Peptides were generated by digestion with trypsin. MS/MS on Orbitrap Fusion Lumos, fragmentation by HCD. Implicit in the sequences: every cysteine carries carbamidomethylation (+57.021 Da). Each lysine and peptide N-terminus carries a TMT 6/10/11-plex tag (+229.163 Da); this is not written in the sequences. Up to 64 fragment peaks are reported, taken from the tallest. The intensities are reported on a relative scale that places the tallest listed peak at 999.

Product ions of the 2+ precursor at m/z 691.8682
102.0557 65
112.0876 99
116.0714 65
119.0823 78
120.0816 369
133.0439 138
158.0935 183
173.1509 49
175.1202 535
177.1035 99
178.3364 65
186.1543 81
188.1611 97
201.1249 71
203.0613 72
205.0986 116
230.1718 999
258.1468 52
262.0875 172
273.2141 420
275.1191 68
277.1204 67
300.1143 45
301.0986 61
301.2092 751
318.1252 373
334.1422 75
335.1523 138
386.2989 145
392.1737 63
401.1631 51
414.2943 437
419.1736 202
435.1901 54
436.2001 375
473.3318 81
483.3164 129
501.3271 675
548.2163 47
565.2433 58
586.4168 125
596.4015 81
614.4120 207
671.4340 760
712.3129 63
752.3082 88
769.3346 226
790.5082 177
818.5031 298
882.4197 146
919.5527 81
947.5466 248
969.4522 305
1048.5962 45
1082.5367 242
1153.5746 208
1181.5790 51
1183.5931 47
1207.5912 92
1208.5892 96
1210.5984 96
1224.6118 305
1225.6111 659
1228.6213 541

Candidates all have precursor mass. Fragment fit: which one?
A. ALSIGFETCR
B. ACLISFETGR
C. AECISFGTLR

ALSIGFETCR, listed as A. b and y ions matched to peaks: 17 for A, 3 for B and 3 for C.

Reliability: 0.99
Peak labels:
* 175.1202 = y1
* 335.1523 = y2
* 436.2001 = y3
* 565.2433 = y4
* 712.3129 = y5
* 769.3346 = y6
* 882.4197 = y7
* 969.4522 = y8
* 1082.5367 = y9
* 301.2092 = b1
* 414.2943 = b2
* 501.3271 = b3
* 614.4120 = b4
* 671.4340 = b5
* 818.5031 = b6
* 947.5466 = b7
* 1048.5962 = b8
* 158.0935 = y1-NH3
* 318.1252 = y2-NH3
* 419.1736 = y3-NH3
* 548.2163 = y4-NH3
* 752.3082 = y6-NH3
* 483.3164 = b3-H2O
* 596.4015 = b4-H2O
* 273.2141 = a1
* 386.2989 = a2
* 473.3318 = a3
* 586.4168 = a4
* 790.5082 = a6
* 919.5527 = a7
* 177.1035 = internal GF-CO
* 201.1249 = internal LS
* 205.0986 = internal GF
* 258.1468 = internal SIG
* 262.0875 = internal TC
* 277.1204 = internal FE
* 334.1422 = internal GFE
* 435.1901 = internal GFET
* 102.0557 = E immonium
* 112.0876 = R-NH3 immonium
* 120.0816 = F immonium
* 133.0439 = C(cam) immonium
* 230.1718 = cleaved tag